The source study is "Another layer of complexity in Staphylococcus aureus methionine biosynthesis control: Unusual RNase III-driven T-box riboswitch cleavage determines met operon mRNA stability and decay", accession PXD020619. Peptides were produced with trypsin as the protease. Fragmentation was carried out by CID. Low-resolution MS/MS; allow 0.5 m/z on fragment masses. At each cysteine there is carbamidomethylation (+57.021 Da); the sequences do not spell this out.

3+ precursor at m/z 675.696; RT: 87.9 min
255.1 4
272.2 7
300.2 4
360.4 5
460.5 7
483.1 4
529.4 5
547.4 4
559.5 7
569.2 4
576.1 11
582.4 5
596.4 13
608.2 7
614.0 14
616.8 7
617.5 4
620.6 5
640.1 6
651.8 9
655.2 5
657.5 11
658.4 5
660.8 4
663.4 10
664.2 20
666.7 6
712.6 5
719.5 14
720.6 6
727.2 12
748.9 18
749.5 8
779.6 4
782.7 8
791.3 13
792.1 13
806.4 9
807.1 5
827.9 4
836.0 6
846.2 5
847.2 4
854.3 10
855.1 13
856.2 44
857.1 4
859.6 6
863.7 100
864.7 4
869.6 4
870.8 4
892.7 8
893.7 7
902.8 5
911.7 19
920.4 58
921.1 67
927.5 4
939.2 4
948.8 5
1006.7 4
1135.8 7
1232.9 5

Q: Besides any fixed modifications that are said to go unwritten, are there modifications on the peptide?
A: Yes. To be listed: a heavy SILAC label on K7 and a heavy SILAC label on K18.

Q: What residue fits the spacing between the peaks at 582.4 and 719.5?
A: Between the peaks lies a gap of 137.1, matching histidine (H), for which the residue mass is 137.1.

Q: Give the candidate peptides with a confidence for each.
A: WLNDGAK[+8.0142]PTDTVHNILSK[+8.0142] (very strong, 99%)

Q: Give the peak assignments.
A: y5 582.4, y6 719.5, y10 1135.8, y11^2+ 616.8, y14^2+ 748.9, y15^2+ 806.4, y16^2+ 863.7, y16^3+ 576.1, y17^2+ 920.4, y17^3+ 614.0, b2 300.2, b4 529.4, b6 657.5, b14^2+ 779.6, b15^2+ 836.0, b16^2+ 892.7, a2 272.2, b6 13C 658.4